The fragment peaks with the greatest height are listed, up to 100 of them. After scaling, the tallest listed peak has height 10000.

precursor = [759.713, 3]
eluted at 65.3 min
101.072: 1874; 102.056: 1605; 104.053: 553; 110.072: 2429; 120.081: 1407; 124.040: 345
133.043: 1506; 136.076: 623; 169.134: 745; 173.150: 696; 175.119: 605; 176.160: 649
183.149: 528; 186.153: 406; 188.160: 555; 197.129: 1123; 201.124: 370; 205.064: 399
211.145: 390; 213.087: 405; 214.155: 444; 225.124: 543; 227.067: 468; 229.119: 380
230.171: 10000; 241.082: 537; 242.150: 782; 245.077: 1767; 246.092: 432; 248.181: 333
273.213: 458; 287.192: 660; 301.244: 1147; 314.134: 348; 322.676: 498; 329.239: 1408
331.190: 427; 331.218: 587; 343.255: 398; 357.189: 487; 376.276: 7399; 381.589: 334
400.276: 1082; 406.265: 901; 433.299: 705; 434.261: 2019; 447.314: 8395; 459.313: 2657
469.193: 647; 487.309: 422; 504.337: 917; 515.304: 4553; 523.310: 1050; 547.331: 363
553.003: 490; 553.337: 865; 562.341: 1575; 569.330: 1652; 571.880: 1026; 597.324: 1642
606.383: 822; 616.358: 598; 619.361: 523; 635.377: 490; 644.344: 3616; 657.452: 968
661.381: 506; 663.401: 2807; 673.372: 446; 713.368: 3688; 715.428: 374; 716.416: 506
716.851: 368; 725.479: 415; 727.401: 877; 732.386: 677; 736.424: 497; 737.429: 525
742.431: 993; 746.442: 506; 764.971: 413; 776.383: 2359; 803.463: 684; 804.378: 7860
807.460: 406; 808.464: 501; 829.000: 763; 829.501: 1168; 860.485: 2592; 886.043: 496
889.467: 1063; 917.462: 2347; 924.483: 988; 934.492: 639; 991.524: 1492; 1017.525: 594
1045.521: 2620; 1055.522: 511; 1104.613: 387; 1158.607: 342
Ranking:
1. (+229.16)-VADEC(+57.02)IQIMGGM(+15.99)GFM(+15.99)K(+229.16) 0.50
2. (+229.16)-VADEC(+57.02)IQIM(+15.99)GGMGFM(+15.99)K(+229.16) 0.50
Same sequence; the site is what is uncertain.
Source protein: Very long-chain specific acyl-CoA dehydrogenase, mitochondrial (Acadvl, P50544)
Location: 430-445
Organism: Mus musculus
Fragment matches for the leading candidate:
ion	m/z
imm Q	101.07
imm E	102.06
imm M	104.05
imm F	120.08
imm C(cam)	133.04
intact tag	230.17
internal-MGG	246.09
a1	301.24
b1	329.24
y1	376.28
b2	400.28
y2-CH4SO	459.31
a3	487.31
b3	515.30
y2	523.31
y3-CH4SO	606.38
b4	644.34
y4-CH4SO	663.40
y4	727.40
a5	776.38
b5	804.38
a6	889.47
b6	917.46
y7-CH4SO	924.48
a7	1017.53
b7	1045.52
y8-CH4SO	1055.52
b8	1158.61

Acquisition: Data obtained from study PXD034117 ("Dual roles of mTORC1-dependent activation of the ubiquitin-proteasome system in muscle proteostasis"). The sample is from Mus musculus. Sample details: material: skeletal muscle. The protein sample was treated with trypsin for digestion. Instrument for these spectra: Q Exactive HF.